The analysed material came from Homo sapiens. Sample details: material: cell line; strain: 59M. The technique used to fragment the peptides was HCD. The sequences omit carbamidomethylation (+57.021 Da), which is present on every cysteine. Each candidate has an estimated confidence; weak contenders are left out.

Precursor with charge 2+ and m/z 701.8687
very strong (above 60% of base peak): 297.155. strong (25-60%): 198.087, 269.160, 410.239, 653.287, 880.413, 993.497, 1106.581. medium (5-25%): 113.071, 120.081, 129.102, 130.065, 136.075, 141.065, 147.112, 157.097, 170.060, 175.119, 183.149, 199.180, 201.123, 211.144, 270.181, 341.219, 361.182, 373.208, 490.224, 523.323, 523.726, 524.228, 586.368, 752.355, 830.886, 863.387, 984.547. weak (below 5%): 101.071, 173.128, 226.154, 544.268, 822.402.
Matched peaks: [(297.16, "b3"), (269.16, "a3"), (1106.58, "y9"), (410.24, "b4"), (880.41, "y7"), (198.09, "b2"), (993.50, "y8"), (653.29, "y5"), (752.36, "y6"), (175.12, "y1"), (129.10, "int(GV-CO)"), (361.18, "y3"), (523.32, "b5"), (157.10, "int(GV)"), (141.07, "b1"), (490.22, "y4"), (863.39, "y7-NH3"), (113.07, "a1"), (136.08, "imm Y"), (270.18, "int(GVL)"), (341.22, "int(IQV)"), (101.07, "imm Q")]
Putative peptide: [+43.0058]-PGVLIQVYEGER
Assignment confidence: confident
Molecular formula: C62H99N17O20; Theoretical neutral mass: 1401.7252 Da; Share of listed intensity explained: 80%; Bond coverage: 10 of 11